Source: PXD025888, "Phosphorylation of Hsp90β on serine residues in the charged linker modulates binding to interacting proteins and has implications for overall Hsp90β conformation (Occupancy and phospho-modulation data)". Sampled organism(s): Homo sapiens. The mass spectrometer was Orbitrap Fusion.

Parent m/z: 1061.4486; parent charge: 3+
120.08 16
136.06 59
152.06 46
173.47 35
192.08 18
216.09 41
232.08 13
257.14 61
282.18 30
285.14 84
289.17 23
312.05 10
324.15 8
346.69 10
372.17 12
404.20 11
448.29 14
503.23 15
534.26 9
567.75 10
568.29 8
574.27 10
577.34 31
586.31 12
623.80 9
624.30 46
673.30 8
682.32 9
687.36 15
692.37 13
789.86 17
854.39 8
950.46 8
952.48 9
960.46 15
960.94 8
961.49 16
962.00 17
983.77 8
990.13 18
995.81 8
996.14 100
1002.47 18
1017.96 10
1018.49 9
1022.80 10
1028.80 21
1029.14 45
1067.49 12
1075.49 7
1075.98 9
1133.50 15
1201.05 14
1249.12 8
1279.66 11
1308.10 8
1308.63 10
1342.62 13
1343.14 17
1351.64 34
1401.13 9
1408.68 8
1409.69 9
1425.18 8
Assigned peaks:
m/z 285.14: b2
m/z 257.14: a2
m/z 624.30: y10-H3PO4++
m/z 1029.14: p-H3PO4+++ isotope
m/z 577.34: y4
m/z 282.18: y2
m/z 289.17: y4++
m/z 1028.80: p-H3PO4+++
m/z 120.08: F immonium
m/z 503.23: y8-H3PO4++
m/z 448.29: y3
m/z 692.37: y5
m/z 586.31: b5
m/z 372.17: b3
m/z 1067.49: b9
m/z 404.20: y6++
m/z 1279.66: b11
m/z 567.75: y9-H3PO4++
m/z 346.69: y5++
m/z 534.26: b9++
m/z 952.48: b8
m/z 568.29: b5-H2O
Rank 1: HFSTLK[+8.0142]DDDLVEFS[+79.9663]DLES[+79.9663]EDDER[+10.0083]PR[+10.0083]
Reliability: near certain, 99%
Modified residues: a heavy SILAC label on K6, phosphorylation on S14, phosphorylation on S18, a heavy SILAC label on R23 and a heavy SILAC label on R25
Chemical formula: C109[13C]18H194N24[15N]10O56P2
Theoretical neutral mass: 3181.3161 Da
Mass error: +2.5 ppm
Bonds covered: 11 of 24
Precursor neutral mass: 3181.324 Da
Residues whose order the peaks leave open: H1-F2, T4-L5, K6-D8, L10-V11, E12-E19, P24-R25